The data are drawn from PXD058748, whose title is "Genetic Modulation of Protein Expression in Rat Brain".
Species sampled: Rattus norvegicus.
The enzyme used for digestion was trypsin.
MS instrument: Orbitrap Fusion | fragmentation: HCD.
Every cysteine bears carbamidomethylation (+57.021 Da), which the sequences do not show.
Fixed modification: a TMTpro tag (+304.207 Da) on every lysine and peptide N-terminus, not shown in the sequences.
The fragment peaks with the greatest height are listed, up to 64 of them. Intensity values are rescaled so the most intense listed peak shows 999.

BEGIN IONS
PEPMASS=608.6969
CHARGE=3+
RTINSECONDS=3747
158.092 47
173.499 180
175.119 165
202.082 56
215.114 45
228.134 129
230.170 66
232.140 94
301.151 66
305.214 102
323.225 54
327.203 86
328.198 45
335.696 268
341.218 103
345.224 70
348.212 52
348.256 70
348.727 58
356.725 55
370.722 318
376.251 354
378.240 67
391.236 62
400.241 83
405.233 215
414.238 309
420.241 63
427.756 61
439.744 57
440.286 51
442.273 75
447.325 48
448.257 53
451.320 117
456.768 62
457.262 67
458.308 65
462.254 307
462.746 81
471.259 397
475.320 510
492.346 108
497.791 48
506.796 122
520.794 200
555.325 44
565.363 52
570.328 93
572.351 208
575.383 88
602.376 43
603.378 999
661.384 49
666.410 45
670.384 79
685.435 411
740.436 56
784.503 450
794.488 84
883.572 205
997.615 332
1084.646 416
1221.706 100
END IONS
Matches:
* AVQHSNVVINLIGR (very strong)
Modifications: only the fixed ones
Monoisotopic mass: 1823.0702 Da
Precursor error: -0.7 ppm
Matched intensity: 77%
Bonds covered: 13 of 13
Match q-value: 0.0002
Taxon: Rattus norvegicus
Residues the ladder does not order: none
Peak assignments: 175.119 -> y1 +R, 232.140 -> y2 +G, 345.224 -> y3 +I, 458.308 -> y4 +L, 572.351 -> y5 +N, 685.435 -> y6 +I, 784.503 -> y7 +V, 883.572 -> y8 +V, 997.615 -> y9 +N, 1084.646 -> y10 +S, 1221.706 -> y11 +H, 376.251 -> b1 +A, 475.320 -> b2 +V, 603.378 -> b3 +Q, 740.436 -> b4 +H, 370.722 -> b4^2, 414.238 -> b5^2 +S, 471.259 -> b6^2 +N, 520.794 -> b7^2 +V, 570.328 -> b8^2 +V, 158.092 -> y1-17, 215.114 -> y2-17, 328.198 -> y3-17, 555.325 -> y5-17, 405.233 -> b5-18^2, 462.254 -> b6-18^2, 462.746 -> b6-17^2, 348.256 -> a1, 447.325 -> a2, 575.383 -> a3, 202.082 -> int SN, 228.134 -> int VQ, 301.151 -> int SNV, 327.203 -> int VIN, 341.218 -> int INL, 440.286 -> int VINL, 305.214 -> tag ion